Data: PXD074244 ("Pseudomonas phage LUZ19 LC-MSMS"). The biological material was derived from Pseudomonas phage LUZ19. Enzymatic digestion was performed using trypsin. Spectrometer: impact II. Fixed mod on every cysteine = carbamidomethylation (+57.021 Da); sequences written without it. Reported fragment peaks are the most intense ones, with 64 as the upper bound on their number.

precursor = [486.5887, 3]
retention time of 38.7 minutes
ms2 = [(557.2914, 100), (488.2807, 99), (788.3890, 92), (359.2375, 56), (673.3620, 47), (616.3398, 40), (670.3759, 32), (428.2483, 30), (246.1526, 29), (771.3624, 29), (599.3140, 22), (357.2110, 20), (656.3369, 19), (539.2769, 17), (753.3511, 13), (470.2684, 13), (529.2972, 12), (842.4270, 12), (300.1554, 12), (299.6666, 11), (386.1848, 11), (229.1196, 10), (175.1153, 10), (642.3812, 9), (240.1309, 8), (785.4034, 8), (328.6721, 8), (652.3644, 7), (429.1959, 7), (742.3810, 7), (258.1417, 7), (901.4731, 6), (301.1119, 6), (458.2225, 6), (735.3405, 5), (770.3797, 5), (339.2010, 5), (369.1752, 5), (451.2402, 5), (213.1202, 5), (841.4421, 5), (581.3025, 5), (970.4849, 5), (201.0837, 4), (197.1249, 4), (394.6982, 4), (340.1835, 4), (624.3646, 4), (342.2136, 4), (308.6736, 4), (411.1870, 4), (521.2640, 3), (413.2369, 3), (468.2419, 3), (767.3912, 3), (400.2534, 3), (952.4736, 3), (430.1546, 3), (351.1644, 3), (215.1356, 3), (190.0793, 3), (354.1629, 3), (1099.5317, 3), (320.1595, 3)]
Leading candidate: KEVAELDGQELAR, 99%
Mods: none | Formula: C61H104N18O23 | Error: -5.4 ppm | Share of listed intensity explained: 90% | Species: Pseudomonas phage | Observed mass: 1456.744 Da | Residues whose order the peaks leave open: K1-E2, A12-R13
Marked peaks:
y2: 246.1526
y3: 359.2375
y4: 488.2807
y5: 616.3398
y5^2: 308.6736
y6: 673.3620
y7: 788.3890
y7^2: 394.6982
y8: 901.4731
y8^2: 451.2402
b2: 258.1417
b3: 357.2110
b4: 428.2483
b5: 557.2914
b6: 670.3759
b7: 785.4034
b8: 842.4270
b9: 970.4849
b10: 1099.5317
y3-17: 342.2136
y4-18: 470.2684
y5-17: 599.3140
y5-18^2: 299.6666
y6-17: 656.3369
y6-17^2: 328.6721
y7-18: 770.3797
y7-17: 771.3624
y7-17^2: 386.1848
b2-18: 240.1309
b3-18: 339.2010
b3-17: 340.1835
b5-18: 539.2769
b6-18: 652.3644
b7-18: 767.3912
b9-18: 952.4736
a4: 400.2534
a5: 529.2972
a6: 642.3812
internal EV: 229.1196
internal EVA: 300.1554
internal DGQ: 301.1119
internal VAEL: 413.2369
internal EVAE: 429.1959
internal DGQE: 430.1546